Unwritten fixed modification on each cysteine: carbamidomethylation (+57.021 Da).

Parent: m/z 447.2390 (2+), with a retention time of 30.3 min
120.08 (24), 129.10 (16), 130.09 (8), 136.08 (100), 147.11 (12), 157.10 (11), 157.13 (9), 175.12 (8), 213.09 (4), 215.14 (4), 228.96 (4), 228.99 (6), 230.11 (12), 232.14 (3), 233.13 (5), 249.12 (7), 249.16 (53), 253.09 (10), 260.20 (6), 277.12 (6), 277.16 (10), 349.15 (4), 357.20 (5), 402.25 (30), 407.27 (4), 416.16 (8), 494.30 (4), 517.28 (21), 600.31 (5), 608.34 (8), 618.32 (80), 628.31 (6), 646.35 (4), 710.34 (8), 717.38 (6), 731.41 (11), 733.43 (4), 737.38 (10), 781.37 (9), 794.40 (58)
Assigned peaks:
794.40 → y7
120.08 → imm. F
129.10 → a2
147.11 → y1
157.10 → b2
737.38 → y6
130.09 → y1-NH3
608.34 → y5
260.20 → y2
494.30 → y4
349.15 → internal NSF
407.27 → y3
Candidate peptides:
* VGENSFLK (99%)
Elemental formula: C40H64N10O13
Monoisotopic mass: 892.4654 Da
Share of listed intensity explained: 27%
Bonds covered: 7 of 7
Observed mass: 892.463 Da
Order not shown by the fragments: none

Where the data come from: Sample conditions: organism: Metallosphaera javensis; material: whole cells; treatment: none (host monoculture). Proteins were cut into peptides with trypsin. Mass spectrometer Orbitrap Exploris 480, fragmentation HCD.